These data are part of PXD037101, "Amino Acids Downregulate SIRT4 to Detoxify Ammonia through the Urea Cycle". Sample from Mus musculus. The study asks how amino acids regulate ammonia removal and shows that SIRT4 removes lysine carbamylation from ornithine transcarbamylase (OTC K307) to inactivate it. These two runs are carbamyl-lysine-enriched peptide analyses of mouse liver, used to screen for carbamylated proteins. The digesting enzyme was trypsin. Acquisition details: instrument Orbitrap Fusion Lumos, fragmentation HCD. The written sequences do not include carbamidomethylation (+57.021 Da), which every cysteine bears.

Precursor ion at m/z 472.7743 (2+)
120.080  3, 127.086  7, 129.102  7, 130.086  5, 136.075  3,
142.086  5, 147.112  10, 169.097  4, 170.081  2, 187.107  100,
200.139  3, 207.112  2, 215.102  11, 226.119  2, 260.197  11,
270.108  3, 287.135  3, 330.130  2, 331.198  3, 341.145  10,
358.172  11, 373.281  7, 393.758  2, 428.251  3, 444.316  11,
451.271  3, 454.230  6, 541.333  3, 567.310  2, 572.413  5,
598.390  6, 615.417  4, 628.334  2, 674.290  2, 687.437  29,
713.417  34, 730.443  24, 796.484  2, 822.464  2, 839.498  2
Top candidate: DVDK[+43.0058]ALLK
ID confidence: probable, 90%
Close rivals: none
Mass error: +0.2 ppm
Cleavages seen: 6 of 7
From protein: Hydroxymethylglutaryl-CoA synthase, mitochondrial (Hmgcs2, P54869)
Measured neutral mass: 943.534 Da
Explained peaks:
* 129.102 = y1-H2O+
* 130.086 = y1-NH3+
* 147.112 = y1+
* 187.107 = a2+
* 215.102 = b2+
* 260.197 = y2+
* 287.135 = DK[+43.0058] internal
* 330.130 = b3+
* 358.172 = DK[+43.0058]A internal
* 373.281 = y3+
* 444.316 = y4+
* 598.390 = y5-NH3+
* 615.417 = y5+
* 713.417 = y6-NH3+
* 730.443 = y6+